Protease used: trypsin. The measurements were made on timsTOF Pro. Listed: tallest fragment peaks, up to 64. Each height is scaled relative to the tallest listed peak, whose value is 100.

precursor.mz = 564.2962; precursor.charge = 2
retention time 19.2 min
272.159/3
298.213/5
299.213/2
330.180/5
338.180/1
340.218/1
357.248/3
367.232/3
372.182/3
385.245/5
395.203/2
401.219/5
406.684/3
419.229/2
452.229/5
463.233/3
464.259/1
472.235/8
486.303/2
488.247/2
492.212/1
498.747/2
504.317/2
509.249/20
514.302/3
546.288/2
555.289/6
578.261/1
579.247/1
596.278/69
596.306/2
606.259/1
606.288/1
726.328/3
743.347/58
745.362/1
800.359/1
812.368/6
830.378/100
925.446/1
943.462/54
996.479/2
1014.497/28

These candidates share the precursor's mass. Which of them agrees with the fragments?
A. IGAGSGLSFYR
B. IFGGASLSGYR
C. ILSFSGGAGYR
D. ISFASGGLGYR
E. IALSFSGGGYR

E, IALSFSGGGYR. Compare the matched b and y ions: 2 for A, 3 for B, 3 for C, 4 for D and 12 for E.

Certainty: 0.99
Labelled peaks: 272.159 is internal ALS; 298.213 is b3; 338.180 is y2; 357.248 is a4; 367.232 is b4-H2O; 385.245 is b4; 395.203 is y3; 406.684 is y8-H2O++; 419.229 is internal ALSF; 452.229 is y4; 463.233 is y9-H2O++; 472.235 is y9++; 498.747 is y10-H2O++; 509.249 is y5; 514.302 is b5-H2O; 555.289 is p-H2O++; 579.247 is y6-NH3; 596.278 is y6; 743.347 is y7; 812.368 is y8-H2O; 830.378 is y8; 925.446 is y9-H2O; 943.462 is y9; 1014.497 is y10